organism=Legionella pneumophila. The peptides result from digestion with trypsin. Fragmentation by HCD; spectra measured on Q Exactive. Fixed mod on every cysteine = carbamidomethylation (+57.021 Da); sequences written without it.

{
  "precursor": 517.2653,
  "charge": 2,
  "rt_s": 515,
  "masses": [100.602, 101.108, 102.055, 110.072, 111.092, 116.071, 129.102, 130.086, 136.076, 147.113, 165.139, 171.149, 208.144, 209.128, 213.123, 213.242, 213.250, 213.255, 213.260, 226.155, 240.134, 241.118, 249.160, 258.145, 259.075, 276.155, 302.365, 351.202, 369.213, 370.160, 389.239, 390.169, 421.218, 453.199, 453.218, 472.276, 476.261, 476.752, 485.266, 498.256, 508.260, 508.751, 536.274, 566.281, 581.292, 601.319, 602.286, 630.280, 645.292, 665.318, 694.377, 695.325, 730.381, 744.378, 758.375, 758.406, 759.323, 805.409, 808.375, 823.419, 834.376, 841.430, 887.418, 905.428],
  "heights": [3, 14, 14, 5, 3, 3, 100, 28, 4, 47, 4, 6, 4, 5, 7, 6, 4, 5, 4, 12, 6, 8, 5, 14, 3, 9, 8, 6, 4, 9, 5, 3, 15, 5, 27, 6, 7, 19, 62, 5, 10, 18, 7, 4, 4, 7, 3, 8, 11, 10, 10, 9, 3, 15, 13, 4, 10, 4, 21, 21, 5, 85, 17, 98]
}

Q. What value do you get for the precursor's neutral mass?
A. 1032.516 Da, calculated as (m/z − 1.00728) × 2.

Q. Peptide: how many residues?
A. Number of residues: 8.

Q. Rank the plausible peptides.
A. KPE(me)EM(ox)LEK
Estimated confidence: strong, 90%
Competing matches: none

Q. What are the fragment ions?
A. 129.10 is y1-H2O, 905.43 is y7, 841.43 is y7-CH4SO, 485.27 is p-CH4SO++, 147.11 is y1, 130.09 is y1-NH3, 453.22 is y7++, 823.42 is b7-CH4SO, 808.38 is y6, 508.75 is p-NH3++, 887.42 is b7, 421.22 is y7-CH4SO++, 744.38 is y6-CH4SO, 102.06 is immonium E, 258.15 is y2-H2O, 101.11 is a1, 758.38 is b6, 226.16 is b2, 645.29 is b5, 694.38 is b6-CH4SO, 665.32 is y5, 759.32 is internal-PE(me)EM(ox)LE, 508.26 is p-H2O++, 276.16 is y2, 370.16 is internal-PE(me)E, 630.28 is internal-PE(me)EM(ox)L, 241.12 is b4-NH3++, 536.27 is y4, 601.32 is y5-CH4SO, 472.28 is y4-CH4SO, 351.20 is b3-H2O, 389.24 is y3, 209.13 is b2-NH3, 498.26 is b4, 581.29 is b5-CH4SO, 369.21 is b3, 208.14 is b2-H2O, 730.38 is a6, 390.17 is internal-EM(ox)L

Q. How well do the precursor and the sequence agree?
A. Theoretical m/z = 517.2654, thus error = -0.1 ppm.

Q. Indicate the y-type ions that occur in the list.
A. y1, y2, y3, y4, y5, y6 and y7.